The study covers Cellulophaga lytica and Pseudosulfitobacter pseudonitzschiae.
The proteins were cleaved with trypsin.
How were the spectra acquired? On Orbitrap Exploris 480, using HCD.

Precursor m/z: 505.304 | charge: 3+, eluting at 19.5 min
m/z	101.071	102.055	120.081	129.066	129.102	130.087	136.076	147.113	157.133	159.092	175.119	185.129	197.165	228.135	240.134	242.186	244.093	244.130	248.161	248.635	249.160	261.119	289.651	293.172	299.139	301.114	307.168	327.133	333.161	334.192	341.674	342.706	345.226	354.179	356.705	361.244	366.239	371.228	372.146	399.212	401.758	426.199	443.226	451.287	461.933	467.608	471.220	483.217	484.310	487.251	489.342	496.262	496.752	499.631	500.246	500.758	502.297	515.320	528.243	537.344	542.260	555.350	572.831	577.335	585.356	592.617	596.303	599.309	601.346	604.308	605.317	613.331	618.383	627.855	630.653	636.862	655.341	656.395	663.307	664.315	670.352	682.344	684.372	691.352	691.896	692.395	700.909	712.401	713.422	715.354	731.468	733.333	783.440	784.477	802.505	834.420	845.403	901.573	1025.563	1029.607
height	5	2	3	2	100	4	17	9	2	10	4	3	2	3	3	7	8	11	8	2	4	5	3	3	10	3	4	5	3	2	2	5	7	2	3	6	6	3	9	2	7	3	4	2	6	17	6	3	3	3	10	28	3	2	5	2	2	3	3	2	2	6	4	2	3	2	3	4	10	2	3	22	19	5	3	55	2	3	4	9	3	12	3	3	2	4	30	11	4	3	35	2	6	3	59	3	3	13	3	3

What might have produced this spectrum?
IKAGDQVALEKLTK
Chance of being right: 99%

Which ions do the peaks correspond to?
147.113 (y1), 248.161 (y2), 361.244 (y3), 489.342 (y4), 618.383 (y5), 731.468 (y6), 366.239 (y6^2), 802.505 (y7), 401.758 (y7^2), 901.573 (y8), 451.287 (y8^2), 515.320 (y9^2), 572.831 (y10^2), 601.346 (y11^2), 636.862 (y12^2), 700.909 (y13^2), 467.608 (y13^3), 242.186 (b2), 613.331 (b6), 307.168 (b6^2), 712.401 (b7), 356.705 (b7^2), 783.440 (b8), 1025.563 (b10), 577.335 (b11^2), 129.102 (y1-H2O), 130.087 (y1-NH3), 627.855 (y12-H2O^2), 691.896 (y13-H2O^2), 692.395 (y13-NH3^2), 596.303 (b6-NH3), 499.631 (parent-NH3^3), 129.066 (AG internal), 157.133 (AL-CO internal), 185.129 (AL internal), 228.135 (QV internal), 244.093 (DQ internal), 301.114 (GDQ internal), 371.228 (LEK internal), 484.310 (LEKL internal), 101.071 (Q immonium), 102.055 (E immonium)